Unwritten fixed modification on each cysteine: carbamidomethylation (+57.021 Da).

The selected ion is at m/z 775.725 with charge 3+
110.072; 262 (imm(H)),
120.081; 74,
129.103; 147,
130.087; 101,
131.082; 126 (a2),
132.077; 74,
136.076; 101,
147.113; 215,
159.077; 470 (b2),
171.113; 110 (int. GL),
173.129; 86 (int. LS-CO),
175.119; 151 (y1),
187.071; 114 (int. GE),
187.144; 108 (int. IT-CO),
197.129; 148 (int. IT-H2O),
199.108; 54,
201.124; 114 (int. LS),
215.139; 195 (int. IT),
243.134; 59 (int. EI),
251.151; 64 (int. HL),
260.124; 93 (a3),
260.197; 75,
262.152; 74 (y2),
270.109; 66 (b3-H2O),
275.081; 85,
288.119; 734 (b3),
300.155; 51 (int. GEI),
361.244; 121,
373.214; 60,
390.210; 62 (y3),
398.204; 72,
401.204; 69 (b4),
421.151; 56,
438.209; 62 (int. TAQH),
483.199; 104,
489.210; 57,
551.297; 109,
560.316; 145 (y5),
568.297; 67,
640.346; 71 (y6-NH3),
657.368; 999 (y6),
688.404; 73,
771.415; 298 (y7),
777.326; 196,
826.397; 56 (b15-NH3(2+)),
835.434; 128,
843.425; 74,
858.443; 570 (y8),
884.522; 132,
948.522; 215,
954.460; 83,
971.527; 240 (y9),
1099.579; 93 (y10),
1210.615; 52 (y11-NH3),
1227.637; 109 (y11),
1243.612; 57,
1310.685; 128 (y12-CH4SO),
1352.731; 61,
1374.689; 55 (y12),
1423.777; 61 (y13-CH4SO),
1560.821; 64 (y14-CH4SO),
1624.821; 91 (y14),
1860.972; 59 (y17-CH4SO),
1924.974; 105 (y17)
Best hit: TGEITAQHLM(ox)QQLSNPGLQSR [very strong, 99%]
Explained intensity: 71%

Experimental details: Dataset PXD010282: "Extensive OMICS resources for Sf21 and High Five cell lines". Species in the dataset: Spodoptera frugiperda and Trichoplusia ni. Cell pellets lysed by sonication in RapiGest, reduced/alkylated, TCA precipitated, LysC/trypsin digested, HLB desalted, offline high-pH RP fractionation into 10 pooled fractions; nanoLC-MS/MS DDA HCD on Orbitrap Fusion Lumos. Proteins were digested with trypsin. Peaks come from MaxQuant's processed lists, in which most multiply charged fragments are given as 1+.